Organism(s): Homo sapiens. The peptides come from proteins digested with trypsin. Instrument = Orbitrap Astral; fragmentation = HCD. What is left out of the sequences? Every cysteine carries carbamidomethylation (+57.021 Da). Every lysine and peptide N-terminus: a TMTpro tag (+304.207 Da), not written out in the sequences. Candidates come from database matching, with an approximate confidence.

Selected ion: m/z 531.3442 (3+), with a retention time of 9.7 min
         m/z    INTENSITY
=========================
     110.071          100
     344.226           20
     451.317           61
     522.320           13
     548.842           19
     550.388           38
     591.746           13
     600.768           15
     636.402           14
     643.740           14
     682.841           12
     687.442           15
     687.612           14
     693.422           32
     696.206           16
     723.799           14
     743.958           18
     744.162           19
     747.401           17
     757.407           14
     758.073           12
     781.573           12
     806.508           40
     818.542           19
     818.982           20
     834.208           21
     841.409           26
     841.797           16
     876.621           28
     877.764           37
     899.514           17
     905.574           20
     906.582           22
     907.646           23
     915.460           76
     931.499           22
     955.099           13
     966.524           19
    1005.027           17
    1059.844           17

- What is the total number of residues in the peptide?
  The peptide has 9 residues.

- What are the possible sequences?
  LFAGLVHVK, 99%

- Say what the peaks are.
  110.071: H immonium, 344.226: y3(2+), 451.317: y1, 550.388: y2, 636.402: b3, 687.442: y3, 693.422: b4, 806.508: b5, 905.574: b6, 906.582: b6 M+1

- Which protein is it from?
  Lambda-crystallin homolog (CRYL1, Q9Y2S2), residues 131 to 139.